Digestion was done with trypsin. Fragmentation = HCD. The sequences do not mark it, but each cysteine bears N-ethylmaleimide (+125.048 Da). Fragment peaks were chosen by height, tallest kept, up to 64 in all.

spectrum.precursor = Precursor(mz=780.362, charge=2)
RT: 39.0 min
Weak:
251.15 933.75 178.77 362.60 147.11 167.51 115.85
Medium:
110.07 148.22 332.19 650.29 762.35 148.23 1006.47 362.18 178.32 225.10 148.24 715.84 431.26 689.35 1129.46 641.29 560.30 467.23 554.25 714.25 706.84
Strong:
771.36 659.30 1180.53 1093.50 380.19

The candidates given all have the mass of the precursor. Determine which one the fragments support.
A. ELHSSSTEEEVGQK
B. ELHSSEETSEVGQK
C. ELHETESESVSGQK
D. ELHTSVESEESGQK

Choice A (ELHSSSTEEEVGQK). Matched b and y ions: 15 for A, 13 for B, 6 for C and 6 for D.

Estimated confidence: 99%
Fragment assignments: imm. H (110.07), y1 (147.11), internal HS (225.10), internal LH (251.15), y3 (332.19), b3-H2O (362.18), b3 (380.19), y4 (431.26), b4 (467.23), b5 (554.25), y5 (560.30), b6 (641.29), y12-H2O++ (650.29), y12++ (659.30), y6 (689.35), y13-H2O++ (706.84), y13++ (715.84), precursor-H2O++ (771.36), y9 (1006.47), y10 (1093.50), b10 (1129.46), y11 (1180.53)